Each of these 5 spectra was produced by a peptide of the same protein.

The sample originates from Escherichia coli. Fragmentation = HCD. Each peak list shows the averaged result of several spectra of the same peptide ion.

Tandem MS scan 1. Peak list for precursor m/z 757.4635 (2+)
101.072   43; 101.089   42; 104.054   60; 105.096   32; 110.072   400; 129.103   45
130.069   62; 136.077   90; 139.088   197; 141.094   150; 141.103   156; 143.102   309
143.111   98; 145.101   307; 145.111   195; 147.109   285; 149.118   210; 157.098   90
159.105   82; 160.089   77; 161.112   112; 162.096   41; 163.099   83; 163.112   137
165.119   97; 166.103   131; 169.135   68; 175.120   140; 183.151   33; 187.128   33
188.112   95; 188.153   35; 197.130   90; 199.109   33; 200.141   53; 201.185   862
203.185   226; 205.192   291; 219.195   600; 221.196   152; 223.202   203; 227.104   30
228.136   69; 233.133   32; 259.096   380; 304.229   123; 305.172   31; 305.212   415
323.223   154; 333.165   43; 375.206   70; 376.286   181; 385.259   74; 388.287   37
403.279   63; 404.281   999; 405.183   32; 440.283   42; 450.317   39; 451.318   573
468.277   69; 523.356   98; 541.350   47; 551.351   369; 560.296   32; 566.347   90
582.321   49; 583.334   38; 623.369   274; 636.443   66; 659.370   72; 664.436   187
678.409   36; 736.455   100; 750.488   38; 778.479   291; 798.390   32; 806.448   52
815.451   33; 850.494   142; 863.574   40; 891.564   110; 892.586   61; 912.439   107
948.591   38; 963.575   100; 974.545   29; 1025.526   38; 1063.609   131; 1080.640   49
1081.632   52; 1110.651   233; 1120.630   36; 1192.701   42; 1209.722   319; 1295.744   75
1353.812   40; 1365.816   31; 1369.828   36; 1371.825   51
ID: [iTRAQ8plex]-VFLNIGDK[iTRAQ8plex]
How sure: very high
Peak identities:
305.21	tag ion
375.21	internal-FLN
376.29	a1
404.28	b1
451.32	y1
523.36	a2
551.35	b2
566.35	y2
623.37	y3
636.44	a3
664.44	b3
736.46	y4
750.49	a4
778.48	b4
850.49	y5
863.57	a5
891.56	b5
948.59	b6
963.58	y6
1063.61	b7
1110.65	y7

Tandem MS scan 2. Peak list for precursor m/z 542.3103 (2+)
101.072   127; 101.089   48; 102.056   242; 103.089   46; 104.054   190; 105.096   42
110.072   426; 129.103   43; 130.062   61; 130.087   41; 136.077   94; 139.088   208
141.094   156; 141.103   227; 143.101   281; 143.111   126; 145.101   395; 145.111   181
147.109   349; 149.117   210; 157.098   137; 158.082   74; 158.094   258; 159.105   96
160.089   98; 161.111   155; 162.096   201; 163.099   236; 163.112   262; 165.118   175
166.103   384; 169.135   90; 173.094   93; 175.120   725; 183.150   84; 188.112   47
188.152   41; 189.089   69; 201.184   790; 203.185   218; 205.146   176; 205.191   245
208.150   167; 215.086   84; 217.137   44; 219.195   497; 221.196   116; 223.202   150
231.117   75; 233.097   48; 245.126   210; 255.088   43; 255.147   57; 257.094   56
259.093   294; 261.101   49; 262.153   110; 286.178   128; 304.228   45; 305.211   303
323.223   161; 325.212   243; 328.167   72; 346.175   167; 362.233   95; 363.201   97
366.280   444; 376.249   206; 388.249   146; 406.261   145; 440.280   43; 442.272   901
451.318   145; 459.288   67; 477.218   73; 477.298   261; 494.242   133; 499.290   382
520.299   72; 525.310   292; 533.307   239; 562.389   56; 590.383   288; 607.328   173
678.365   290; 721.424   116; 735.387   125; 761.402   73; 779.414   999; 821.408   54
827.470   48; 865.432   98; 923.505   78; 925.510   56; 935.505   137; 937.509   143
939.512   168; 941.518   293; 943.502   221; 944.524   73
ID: [iTRAQ8plex]-TALMTSR
How sure: very high
Peak identities:
104.05	imm(M)
158.09	y1-NH3
175.12	y1
245.13	y2-NH3
262.15	y2
305.21	tag ion
346.18	y3-NH3
363.20	y3
406.26	b1
459.29	b2-H2O
477.22	y4-NH3
477.30	b2
494.24	y4
533.31	parent-H2O²⁺
562.39	a3
590.38	b3
607.33	y5
678.37	y6
721.42	b4

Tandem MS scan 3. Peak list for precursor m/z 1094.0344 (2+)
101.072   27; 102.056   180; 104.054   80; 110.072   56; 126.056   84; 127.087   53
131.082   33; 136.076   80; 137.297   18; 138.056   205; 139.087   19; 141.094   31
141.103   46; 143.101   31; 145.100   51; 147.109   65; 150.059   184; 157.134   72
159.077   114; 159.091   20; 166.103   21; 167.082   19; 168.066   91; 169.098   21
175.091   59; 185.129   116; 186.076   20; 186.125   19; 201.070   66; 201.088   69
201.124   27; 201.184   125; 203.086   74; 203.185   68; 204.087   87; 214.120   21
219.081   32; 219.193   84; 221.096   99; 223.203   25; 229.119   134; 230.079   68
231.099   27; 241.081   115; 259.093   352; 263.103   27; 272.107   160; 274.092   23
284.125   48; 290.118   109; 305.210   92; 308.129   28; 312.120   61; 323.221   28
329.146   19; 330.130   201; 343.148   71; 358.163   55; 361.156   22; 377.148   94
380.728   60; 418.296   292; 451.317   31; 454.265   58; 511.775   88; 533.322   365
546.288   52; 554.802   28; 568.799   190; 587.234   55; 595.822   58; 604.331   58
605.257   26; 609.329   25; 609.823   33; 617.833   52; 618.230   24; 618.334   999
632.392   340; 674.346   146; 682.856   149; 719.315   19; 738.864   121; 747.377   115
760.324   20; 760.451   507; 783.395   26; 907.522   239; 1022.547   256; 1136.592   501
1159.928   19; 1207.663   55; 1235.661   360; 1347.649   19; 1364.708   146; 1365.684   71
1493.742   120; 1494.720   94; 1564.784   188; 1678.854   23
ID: [iTRAQ8plex]-LDVQFDNVEEAIAMSAM
How sure: very high
Peak identities:
101.07	imm(Q)
102.06	imm(E)
104.05	imm(M)
150.06	y1
203.09	y2-H2O
221.10	y2
290.12	y3-H2O
305.21	tag ion
308.13	y3
312.12	internal-EEA-H2O
329.15	internal-DNV
330.13	internal-EEA
358.16	internal-VEE
361.16	internal-AMSA
377.15	internal-FDN
418.30	b1
533.32	b2
632.39	b3
760.45	b4
907.52	b5
1022.55	b6
1136.59	b7
1207.66	a8
1235.66	b8
1364.71	b9
1493.74	b10
1564.78	b11

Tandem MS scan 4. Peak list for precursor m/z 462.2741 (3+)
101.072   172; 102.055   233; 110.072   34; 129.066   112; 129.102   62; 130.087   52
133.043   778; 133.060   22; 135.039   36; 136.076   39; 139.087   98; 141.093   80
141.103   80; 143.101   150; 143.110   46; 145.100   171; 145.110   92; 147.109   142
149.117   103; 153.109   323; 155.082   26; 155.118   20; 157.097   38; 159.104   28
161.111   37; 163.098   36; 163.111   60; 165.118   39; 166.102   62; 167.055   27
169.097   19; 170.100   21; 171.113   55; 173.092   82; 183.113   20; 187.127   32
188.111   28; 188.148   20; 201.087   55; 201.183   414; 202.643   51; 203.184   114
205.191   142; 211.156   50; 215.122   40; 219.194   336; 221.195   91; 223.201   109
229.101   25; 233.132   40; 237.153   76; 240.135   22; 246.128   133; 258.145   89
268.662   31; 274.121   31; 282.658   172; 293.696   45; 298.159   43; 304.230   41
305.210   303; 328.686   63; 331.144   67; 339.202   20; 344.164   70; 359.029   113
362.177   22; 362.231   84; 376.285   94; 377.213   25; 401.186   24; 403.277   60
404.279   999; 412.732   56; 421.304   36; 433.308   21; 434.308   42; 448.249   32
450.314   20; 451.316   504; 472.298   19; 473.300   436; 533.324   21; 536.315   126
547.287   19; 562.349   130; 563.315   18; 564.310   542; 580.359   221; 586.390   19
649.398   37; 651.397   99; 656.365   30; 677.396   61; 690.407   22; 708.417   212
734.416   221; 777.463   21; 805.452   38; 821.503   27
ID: [iTRAQ8plex]-VC[Carbamidomethyl]LGAEK[iTRAQ8plex]
How sure: very high
Peak identities:
102.06	imm(E)
133.04	imm(C(cam))
305.21	tag ion
331.14	internal-C[Carbamidomethyl]LG
376.29	a1
404.28	b1
433.31	y1-H2O
451.32	y1
536.32	a2
562.35	y2-H2O
564.31	b2
580.36	y2
649.40	a3
651.40	y3
677.40	b3
690.41	y4-H2O
708.42	y4
734.42	b4
777.46	a5
805.45	b5
821.50	y5

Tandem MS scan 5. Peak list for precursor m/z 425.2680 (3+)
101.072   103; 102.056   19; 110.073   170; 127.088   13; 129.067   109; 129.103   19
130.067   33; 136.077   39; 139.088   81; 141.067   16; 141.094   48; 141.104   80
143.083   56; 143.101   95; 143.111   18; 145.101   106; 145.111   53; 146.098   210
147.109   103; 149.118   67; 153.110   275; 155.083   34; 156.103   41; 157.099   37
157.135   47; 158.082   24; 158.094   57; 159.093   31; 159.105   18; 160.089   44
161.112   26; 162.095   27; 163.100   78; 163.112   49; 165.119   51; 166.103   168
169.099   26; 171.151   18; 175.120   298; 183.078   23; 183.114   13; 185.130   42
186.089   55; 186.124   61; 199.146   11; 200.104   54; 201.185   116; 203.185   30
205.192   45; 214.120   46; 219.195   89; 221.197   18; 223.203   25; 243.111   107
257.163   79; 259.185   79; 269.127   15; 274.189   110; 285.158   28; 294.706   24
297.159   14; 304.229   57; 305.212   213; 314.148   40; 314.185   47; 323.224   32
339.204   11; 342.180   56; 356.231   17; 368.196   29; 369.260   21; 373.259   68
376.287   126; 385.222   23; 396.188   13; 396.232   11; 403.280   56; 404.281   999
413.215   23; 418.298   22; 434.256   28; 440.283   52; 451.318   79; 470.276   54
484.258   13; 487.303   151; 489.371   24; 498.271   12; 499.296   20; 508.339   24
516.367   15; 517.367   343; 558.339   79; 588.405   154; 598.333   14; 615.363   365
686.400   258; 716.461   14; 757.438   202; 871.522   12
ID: [iTRAQ8plex]-VIAAGANVVR
How sure: very high
Peak identities:
101.07	internal-AG-CO
129.07	internal-AG
143.08	internal-AA
157.14	internal-IA-CO
158.09	y1-NH3
171.15	internal-VV-CO
175.12	y1
185.13	internal-IA
186.09	internal-AN
186.12	internal-NV-CO
199.15	internal-VV
200.10	internal-AAG
214.12	internal-NV
243.11	internal-GAN
257.16	y2-NH3
274.19	y2
285.16	internal-ANV
305.21	tag ion
314.15	internal-AGAN
342.18	internal-GANV
356.23	y3-NH3
373.26	y3
376.29	a1
404.28	b1
470.28	y4-NH3
487.30	y4
489.37	a2
517.37	b2
558.34	y5
588.41	b3
598.33	y6-NH3
615.36	y6
686.40	y7
716.46	b5
757.44	y8

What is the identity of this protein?
Pyruvate kinase II (pykA, P21599).

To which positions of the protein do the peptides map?
VIAAGANVVR (27-36), VFLNIGDK (86-93), VCLGAEK (337-343), LDVQFDNVEEAIAMSAM (354-370), TALMTSR (391-397).

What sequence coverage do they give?
49 of 480 amino acid residues (10%).